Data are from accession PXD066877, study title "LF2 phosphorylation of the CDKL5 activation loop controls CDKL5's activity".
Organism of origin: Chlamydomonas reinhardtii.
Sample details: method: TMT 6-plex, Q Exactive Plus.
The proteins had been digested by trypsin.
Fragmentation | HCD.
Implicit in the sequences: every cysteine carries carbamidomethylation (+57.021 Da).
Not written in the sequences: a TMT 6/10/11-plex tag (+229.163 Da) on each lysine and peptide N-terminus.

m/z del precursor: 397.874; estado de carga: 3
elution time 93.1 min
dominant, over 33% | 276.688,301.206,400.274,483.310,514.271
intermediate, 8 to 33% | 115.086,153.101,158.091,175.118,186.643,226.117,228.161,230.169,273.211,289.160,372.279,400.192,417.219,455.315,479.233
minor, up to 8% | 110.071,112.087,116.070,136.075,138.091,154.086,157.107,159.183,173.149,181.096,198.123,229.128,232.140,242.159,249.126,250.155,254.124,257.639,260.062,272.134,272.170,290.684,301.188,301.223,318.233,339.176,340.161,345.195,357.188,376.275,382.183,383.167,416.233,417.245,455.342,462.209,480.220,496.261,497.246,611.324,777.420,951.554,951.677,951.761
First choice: AVT[Phospho]PPQGGR, probability 0.99
Modifications: phosphorylation on T3
Elemental formula: C45[13C]4H84N14[15N]O17P
Intensity explained: 61%
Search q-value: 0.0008
Organism: Chlamydomonas reinhardtii
Measured neutral mass: 1190.600 Da
Residues whose order the peaks leave open: none
Annotation: {"112.087": "imm(R-NH3)", "157.107": "y1-H2O", "158.091": "y1-NH3", "175.118": "y1", "198.123": "int PQ-CO", "226.117": "int PQ", "230.169": "intact tag", "232.140": "y2", "249.126": "y5-NH3++", "257.639": "y5++", "272.134": "y3-NH3", "273.211": "a1", "289.160": "y3", "301.206": "b1", "340.161": "int PQGG", "372.279": "a2", "400.192": "y4-NH3", "400.274": "b2", "417.219": "y4", "483.310": "b3-H3PO4", "497.246": "y5-NH3", "514.271": "y5", "611.324": "y6"}